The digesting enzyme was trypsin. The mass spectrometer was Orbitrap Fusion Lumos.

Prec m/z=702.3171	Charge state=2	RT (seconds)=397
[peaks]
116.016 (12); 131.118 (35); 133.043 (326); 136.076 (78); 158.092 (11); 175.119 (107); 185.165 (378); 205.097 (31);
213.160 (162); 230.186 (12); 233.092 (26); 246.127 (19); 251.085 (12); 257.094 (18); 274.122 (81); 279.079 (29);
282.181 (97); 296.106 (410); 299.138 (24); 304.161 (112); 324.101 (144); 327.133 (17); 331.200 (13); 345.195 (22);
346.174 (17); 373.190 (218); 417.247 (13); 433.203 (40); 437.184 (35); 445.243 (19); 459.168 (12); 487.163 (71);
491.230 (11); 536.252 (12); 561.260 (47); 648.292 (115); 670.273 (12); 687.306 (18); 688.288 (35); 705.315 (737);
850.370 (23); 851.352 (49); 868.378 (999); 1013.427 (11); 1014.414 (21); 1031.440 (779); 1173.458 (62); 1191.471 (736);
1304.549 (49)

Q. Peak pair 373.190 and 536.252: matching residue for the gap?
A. Gap: 163.062 | Match: tyrosine (Y) | Residue mass: 163.063

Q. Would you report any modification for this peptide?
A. Yes, the peptide carries carbamidomethylation on C3.

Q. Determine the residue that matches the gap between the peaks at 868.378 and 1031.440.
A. A gap of 163.062 fits tyrosine (Y), residue mass 163.063.

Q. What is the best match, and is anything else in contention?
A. VLC[+57.0215]YYGSQEER (0.99)

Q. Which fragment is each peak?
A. y7 (868.378), y8 (1031.440), y6 (705.315), y9 (1191.471), internal C[+57.0215]Y-CO (296.106), a2 (185.165), Imm-C(cam) (133.043), b3 (373.190), b2 (213.160), internal C[+57.0215]Y (324.101), y5 (648.292), y2 (304.161), y1 (175.119), internal LC[+57.0215] (274.122), Imm-Y (136.076), internal C[+57.0215]YY (487.163), y9-H2O (1173.458), y7-NH3 (851.352), y10 (1304.549), y4 (561.260), y3 (433.203), y6-NH3 (688.288), internal LC[+57.0215]Y (437.184), internal YY-CO (299.138), y7-H2O (850.370), a3 (345.195), y8-NH3 (1014.414), internal LC[+57.0215]-CO (246.127), y6-H2O (687.306), internal YY (327.133), b4 (536.252), y1-NH3 (158.092), y8-H2O (1013.427)

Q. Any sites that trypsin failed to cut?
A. No missed sites.

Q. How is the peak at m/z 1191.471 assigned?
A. m/z: 1191.471 | Ion: y9 | Description: the last 9 residues (CYYGSQEER), charge 1+

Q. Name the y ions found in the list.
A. y1, y2, y3, y4, y5, y6, y7, y8, y9 and y10.

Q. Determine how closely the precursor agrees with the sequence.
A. m/z calculated: 702.3166. Resulting error: +0.7 ppm.